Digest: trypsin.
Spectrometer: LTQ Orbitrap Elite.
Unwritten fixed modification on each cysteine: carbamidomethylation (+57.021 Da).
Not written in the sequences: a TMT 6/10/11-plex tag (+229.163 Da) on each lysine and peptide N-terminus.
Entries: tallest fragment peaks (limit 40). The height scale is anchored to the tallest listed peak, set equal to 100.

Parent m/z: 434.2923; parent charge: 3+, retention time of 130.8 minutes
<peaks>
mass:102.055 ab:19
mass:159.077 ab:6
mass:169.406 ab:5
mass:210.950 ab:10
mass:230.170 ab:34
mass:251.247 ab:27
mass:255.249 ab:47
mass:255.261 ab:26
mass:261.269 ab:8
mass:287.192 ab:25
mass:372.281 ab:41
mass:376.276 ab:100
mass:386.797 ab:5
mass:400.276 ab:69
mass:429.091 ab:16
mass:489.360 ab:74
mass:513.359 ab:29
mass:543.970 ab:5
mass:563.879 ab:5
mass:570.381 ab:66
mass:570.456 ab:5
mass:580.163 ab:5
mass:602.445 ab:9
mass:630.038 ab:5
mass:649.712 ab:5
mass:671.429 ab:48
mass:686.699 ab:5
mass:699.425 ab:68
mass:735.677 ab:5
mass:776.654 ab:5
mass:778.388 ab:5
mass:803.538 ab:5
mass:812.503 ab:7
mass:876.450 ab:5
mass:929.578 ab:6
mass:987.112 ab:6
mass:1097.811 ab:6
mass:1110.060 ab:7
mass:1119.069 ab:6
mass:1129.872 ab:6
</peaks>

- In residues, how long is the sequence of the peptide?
  8 residues.

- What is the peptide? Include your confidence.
  GIIGEIIK (99%)

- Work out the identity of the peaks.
  102.06  E immonium
230.17  cleaved tag
287.19  b1+
372.28  a2+
376.28  y1+
400.28  b2+
489.36  y2+
513.36  b3+
570.38  b4+
602.45  y3+
671.43  a5+
699.43  b5+
812.50  b6+

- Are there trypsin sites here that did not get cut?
  None were missed.

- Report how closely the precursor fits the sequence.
  m/z (calc) = 434.2917; error = +1.5 ppm.